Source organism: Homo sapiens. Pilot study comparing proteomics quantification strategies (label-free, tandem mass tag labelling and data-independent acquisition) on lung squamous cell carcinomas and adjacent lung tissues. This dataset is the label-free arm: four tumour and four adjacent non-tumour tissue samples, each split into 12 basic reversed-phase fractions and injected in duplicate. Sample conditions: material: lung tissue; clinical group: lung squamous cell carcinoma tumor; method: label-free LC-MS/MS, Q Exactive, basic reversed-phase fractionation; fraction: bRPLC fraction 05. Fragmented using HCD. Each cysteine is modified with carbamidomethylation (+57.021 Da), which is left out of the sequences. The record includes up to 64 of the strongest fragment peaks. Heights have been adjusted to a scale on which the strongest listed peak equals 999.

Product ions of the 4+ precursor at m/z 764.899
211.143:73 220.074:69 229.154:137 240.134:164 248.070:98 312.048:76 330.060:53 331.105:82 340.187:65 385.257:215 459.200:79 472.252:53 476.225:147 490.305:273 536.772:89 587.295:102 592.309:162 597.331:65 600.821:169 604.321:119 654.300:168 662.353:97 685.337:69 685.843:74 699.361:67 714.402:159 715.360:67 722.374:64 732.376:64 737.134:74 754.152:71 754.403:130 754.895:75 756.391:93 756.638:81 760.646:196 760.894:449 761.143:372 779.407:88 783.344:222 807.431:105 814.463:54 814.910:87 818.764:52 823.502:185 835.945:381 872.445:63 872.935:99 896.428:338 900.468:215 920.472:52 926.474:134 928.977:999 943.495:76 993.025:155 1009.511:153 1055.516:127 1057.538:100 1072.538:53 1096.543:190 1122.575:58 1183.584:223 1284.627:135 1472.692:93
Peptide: [Carbamyl]-RFEKPLEEKGEGGEFSVDRPIIDRPI (0.99)
Formula: C135H214N38O43
Theoretical neutral mass: 3055.5727 Da
Intensity explained: 63%
Organism: Homo sapiens
Measured neutral mass: 3055.567 Da
Matched peaks: {"y17^2": 928.977, "parent-NH3^4 13C": 760.894, "y15^2": 835.945, "parent-NH3^4 13C2": 761.143, "y8^2": 490.305, "y16^2": 900.468, "y3": 385.257, "parent-NH3^4": 760.646, "y7": 823.502, "b9^2": 600.821, "b9-NH3^2": 592.309, "y12^2": 714.402, "y18^2": 993.025, "b3": 476.225, "y2": 229.154, "b7-NH3": 926.474, "b8-NH3": 1055.516, "b4": 604.321, "y14^2": 807.431, "b4-NH3": 587.295, "y19^2": 1057.538, "y18^3": 662.353, "b8^2": 536.772, "b3-NH3": 459.200, "b7": 943.495, "b11-NH3^2 13C": 685.843, "y2-H2O": 211.143, "b11-NH3^2": 685.337, "int(PLE)": 340.187, "b6": 814.463, "b8": 1072.538, "b7^2": 472.252, "y17-NH3^2": 920.472}